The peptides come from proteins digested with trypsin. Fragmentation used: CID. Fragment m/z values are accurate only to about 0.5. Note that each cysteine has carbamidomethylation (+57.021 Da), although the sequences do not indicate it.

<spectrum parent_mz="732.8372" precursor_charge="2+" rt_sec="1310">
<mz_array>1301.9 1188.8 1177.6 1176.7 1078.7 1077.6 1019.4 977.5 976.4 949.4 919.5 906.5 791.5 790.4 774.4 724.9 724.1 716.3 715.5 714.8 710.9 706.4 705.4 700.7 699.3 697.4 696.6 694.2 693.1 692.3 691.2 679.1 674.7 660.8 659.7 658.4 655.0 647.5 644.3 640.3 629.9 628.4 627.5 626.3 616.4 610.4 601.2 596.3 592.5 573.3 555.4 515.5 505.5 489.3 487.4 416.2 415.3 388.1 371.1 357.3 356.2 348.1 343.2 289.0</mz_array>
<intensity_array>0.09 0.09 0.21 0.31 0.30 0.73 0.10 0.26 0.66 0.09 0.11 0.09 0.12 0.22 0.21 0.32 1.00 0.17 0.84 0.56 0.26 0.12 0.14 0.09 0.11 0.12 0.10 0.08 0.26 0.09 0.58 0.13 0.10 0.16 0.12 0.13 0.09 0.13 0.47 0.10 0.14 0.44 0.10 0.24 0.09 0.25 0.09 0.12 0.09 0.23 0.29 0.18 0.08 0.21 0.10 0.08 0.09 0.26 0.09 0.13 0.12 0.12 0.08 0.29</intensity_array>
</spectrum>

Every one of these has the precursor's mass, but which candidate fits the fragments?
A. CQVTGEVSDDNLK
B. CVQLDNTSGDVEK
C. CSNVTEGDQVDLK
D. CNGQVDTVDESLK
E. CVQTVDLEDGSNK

(A)
Count the b and y ions that match: 10 for A, 3 for B, 3 for C, 3 for D and 5 for E.

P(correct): 99%
Peak annotations:
- 691.2: y6
- 790.4: y7
- 919.5: y8
- 1077.6: y10
- 1176.7: y11
- 289.0: b2
- 388.1: b3
- 774.4: b7
- 356.2: y3-18
- 357.3: y3-17
- 371.1: b3-17
- 489.3: y4 or b4
- 976.4: y9 or b9
- 724.1: parent-18(2+)
- 692.3: y6+i
- 791.5: y7+i
- 1078.7: y10+i
- 1177.6: y11+i